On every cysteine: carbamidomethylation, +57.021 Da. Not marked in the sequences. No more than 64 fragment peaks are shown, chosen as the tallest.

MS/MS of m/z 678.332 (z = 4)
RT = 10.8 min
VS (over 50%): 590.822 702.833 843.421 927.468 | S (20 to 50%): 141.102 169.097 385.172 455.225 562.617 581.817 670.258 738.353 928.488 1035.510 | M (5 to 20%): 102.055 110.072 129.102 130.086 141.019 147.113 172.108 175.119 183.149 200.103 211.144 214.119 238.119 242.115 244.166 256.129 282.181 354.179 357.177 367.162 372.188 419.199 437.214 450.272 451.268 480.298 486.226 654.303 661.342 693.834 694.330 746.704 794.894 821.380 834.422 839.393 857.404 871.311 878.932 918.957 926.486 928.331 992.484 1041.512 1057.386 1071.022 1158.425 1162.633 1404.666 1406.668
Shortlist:
1) GGVGTTPASEPAPLAPHEDHQQRETK (0.99)
Modified residues: none | Calculated mass: 2709.3107 Da | Share of listed intensity explained: 66% | Bond coverage: 15 of 25 | Source protein: Calmin (CLMN, Q96JQ2) | Location: 803-828 | Organism: Homo sapiens | Measured neutral mass: 2709.299 Da | Stretches of unproven order: G1-V3, G4-T5, S9-E10, H17-E18, H20-T25
Labelled peaks: y14++ = 843.421, y16++ = 927.468, y11++ = 702.833, internal PA = 169.097, y14+++ = 562.617, internal PA-CO = 141.102, b6-H2O = 455.225, y12++ = 738.353, internal PASE = 385.172, y18++ = 1035.510, y7 = 926.486, y11 = 1404.666, internal PL = 211.144, y20+++ = 746.704, y10++ = 654.303, y13++ = 794.894, internal PAS = 256.129, y19++ = 1071.022, y1-H2O = 129.102, internal PL-CO = 183.149, y15++ = 878.932, y1 = 147.113, internal APL = 282.181, E immonium = 102.055, b10-H2O = 839.393, internal PAPLA = 450.272, internal PAS-H2O = 238.119, y11-H2O++ isotope = 694.330, b10 = 857.404, b3 = 214.119, y1-NH3 = 130.086, H immonium = 110.072, b5-H2O = 354.179, y14-H2O++ = 834.422, b5 = 372.188, y16-NH3++ = 918.957, internal GTTP = 357.177, y8 = 1041.512, y11-H2O++ = 693.834

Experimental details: The sample was prepared from Homo sapiens. Recorded for this sample: method: Q Exactive, LC-MS/MS. The sample was digested using trypsin. MS2 fragmentation method: HCD.